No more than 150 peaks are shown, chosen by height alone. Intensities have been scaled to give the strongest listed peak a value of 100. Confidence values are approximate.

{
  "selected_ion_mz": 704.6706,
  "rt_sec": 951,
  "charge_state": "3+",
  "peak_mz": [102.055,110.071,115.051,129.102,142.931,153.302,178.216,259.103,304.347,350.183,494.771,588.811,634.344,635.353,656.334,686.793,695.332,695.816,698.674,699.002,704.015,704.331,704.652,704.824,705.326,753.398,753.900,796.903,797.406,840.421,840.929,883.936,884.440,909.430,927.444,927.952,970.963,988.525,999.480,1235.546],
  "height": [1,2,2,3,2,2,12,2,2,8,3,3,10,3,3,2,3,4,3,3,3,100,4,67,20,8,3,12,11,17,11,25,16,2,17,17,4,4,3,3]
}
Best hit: GGGSSSSSSELSTPEKPPHQR
How sure: near certain
Modified residues: none; Formula: C85H138N28O35; Precursor error: +1.0 ppm; Share of listed intensity explained: 43%; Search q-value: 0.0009; Neutral mass: 2110.990 Da; Termini: one end was not made by the enzyme; Order not fixed by the main ion series: S9-L11, S12-T13, P14-K16, P17-R21
Assignments:
m/z 883.936: y16^2
m/z 927.444: y17^2
m/z 927.952: y17^2+i
m/z 840.421: y15^2
m/z 884.440: y16^2+i
m/z 796.903: y14^2
m/z 797.406: y14^2+i
m/z 840.929: y15^2+i
m/z 634.344: y5
m/z 753.398: y13^2
m/z 970.963: y18^2
m/z 988.525: y8
m/z 698.674: parent-H2O^3
m/z 753.900: y13^2+i
m/z 588.811: y10^2
m/z 635.353: y5+i
m/z 494.771: y8^2
m/z 699.002: parent-H2O^3+i
m/z 999.480: y19^2
m/z 259.103: b4
m/z 115.051: b2
m/z 110.071: H immonium
m/z 102.055: E immonium

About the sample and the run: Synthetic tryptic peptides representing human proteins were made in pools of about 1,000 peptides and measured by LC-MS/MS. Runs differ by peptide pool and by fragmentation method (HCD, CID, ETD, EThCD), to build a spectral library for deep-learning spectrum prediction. The sample: run type: standard; material: synthetic tryptic peptide pool. Precursors were fragmented using HCD; instrument: Orbitrap Fusion ETD. Origin: chemical peptide synthesis.